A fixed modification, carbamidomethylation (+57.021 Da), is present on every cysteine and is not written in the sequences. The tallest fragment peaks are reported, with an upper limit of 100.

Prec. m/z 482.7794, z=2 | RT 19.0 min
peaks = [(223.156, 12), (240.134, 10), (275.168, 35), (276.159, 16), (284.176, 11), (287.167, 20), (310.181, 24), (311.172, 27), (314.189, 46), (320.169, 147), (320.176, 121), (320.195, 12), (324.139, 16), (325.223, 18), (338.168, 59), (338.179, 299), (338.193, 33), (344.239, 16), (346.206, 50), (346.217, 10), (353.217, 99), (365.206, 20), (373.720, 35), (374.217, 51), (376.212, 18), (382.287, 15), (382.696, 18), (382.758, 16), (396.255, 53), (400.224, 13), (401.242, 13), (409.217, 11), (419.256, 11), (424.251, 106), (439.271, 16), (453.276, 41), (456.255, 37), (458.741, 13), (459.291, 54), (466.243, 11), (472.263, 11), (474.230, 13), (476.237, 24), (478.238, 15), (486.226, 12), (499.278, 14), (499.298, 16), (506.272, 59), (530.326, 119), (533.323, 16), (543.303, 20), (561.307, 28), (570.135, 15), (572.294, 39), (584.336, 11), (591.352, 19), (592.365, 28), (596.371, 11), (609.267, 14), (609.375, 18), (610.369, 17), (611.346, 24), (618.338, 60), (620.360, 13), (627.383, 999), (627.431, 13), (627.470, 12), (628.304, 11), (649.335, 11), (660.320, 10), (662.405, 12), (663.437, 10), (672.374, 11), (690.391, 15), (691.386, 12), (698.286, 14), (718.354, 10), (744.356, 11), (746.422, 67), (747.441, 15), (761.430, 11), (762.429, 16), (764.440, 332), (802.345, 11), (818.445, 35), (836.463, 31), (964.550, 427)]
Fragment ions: 275.168: y3 +AGK | 346.206: y4 +A | 459.291: y5 +L | 530.326: y6 +A | 627.383: y7 +P | 314.189: y7^2 | 764.440: y8 +H | 439.271: y9^2 +L | 338.179: b3 +SLH | 506.272: b5 +PA | 310.181: b6^2 +L | 690.391: b7 +A | 761.430: b8 +A | 818.445: b9 +G | 374.217: y8-NH3^2 | 320.169: b3-H2O | 672.374: b7-H2O | 964.550: precursor | 353.217: internal-PALA | 424.251: internal-PALAA
Assignment: SLHPALAAGK
Confidence in the match: very high
Theoretical neutral mass: 963.5502 Da | Mass error: -6.1 ppm | Intensity explained: 68% | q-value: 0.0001 | Protein match: Short chain dehydrogenase (CCNA_03799, A0A0H3CG21) | Protein positions: 30-39 | Precursor neutral mass: 963.544 Da

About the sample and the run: Sampled organism(s): Caulobacter vibrioides NA1000. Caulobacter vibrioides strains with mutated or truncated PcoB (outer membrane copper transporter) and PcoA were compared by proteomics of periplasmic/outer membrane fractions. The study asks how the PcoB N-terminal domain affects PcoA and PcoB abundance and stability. Digested with trypsin. The measurements were made on timsTOF Pro.